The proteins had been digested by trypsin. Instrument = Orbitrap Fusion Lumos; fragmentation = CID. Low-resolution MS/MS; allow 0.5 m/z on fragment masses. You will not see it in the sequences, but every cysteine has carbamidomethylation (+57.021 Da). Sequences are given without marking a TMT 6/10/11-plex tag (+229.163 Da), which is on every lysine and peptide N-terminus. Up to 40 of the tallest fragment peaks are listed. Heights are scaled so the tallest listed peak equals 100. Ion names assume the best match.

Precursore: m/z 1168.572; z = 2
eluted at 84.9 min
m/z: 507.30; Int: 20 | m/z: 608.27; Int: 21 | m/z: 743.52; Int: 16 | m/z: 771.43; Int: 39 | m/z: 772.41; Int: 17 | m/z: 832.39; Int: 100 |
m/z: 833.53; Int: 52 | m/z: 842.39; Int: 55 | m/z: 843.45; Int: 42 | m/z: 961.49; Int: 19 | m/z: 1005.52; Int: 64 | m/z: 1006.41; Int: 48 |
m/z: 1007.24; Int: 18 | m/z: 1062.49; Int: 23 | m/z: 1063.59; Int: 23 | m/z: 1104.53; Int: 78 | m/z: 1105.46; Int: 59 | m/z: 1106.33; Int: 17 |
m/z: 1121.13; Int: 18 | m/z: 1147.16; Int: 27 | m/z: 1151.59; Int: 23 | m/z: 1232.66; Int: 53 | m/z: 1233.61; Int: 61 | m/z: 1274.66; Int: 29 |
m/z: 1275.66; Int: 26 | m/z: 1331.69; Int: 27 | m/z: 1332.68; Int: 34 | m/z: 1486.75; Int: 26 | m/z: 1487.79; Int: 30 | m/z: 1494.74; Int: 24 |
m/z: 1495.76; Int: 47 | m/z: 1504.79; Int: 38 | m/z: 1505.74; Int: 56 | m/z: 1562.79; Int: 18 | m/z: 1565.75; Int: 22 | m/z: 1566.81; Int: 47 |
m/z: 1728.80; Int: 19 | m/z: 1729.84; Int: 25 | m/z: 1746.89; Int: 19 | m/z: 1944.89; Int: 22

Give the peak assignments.
832.39 y8
961.49 y9
1062.49 y10
1232.66 y12
1331.69 y13
1494.74 y14
1565.75 y15
1728.80 y16
507.30 b2
608.27 b3
771.43 b4
842.39 b5
1005.52 b6
1104.53 b7
1274.66 b9
1504.79 b11
1486.75 b11-H2O
1487.79 b11-NH3
743.52 a4
772.41 b4 13C
833.53 y8 13C
1006.41 b6 13C
1105.46 b7 13C
1275.66 b9 13C
1729.84 y16 13C

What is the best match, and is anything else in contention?
YNTYAYVGLTEGPSPGDFR
P(correct): 99%
Next best: -

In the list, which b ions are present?
b2, b3, b4, b5, b6, b7, b9 and b11.

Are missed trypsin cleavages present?
Zero.

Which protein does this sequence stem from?
Pulmonary surfactant-associated protein A1 (SFTPA1, Q8IWL2), residues 181 to 199 (not unique: other genes encoding it, 1).